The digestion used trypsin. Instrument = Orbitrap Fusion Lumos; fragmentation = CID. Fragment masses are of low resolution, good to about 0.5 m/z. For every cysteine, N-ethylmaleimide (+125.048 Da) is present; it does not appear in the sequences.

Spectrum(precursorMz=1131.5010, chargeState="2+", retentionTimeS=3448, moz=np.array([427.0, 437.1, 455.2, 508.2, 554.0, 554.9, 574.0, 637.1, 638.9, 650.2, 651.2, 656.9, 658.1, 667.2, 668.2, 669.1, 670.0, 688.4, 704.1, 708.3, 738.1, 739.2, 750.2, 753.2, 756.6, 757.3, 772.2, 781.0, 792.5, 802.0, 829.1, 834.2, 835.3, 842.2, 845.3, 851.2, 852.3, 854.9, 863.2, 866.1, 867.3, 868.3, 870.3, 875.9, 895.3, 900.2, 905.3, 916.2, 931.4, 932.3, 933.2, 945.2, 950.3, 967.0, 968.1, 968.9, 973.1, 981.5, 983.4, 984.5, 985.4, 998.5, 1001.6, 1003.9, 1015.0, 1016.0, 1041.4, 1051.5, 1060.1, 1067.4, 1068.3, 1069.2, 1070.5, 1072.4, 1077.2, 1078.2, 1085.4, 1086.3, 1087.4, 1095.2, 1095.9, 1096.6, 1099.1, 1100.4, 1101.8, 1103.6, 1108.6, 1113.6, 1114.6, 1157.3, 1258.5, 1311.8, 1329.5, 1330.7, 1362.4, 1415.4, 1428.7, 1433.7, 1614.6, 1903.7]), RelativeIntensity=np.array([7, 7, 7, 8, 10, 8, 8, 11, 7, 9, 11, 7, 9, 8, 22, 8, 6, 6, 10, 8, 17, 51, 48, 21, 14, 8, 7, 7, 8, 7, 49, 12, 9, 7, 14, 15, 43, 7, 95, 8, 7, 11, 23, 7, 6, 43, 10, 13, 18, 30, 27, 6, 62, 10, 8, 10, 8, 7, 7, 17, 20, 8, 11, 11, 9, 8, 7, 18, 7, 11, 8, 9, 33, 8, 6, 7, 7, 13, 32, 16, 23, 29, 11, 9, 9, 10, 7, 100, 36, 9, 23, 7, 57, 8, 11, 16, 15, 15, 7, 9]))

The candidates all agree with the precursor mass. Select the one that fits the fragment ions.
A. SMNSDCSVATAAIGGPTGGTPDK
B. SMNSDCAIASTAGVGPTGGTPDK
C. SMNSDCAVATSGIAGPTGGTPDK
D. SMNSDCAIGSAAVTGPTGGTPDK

C, SMNSDCAVATSGIAGPTGGTPDK.

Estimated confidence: near certain
Matched peaks:
574.0 → y6
658.1 → y7-NH3
750.2 → y17++
772.2 → y8
829.1 → y9
834.2 → b7
900.2 → y10
916.2 → b8-NH3
933.2 → b8
1070.5 → y12
1077.2 → a10
1157.3 → y13
1258.5 → y14
1329.5 → y15
1330.7 → y15 iso1
1362.4 → b13
1415.4 → b14-H2O
1428.7 → y16
1903.7 → b20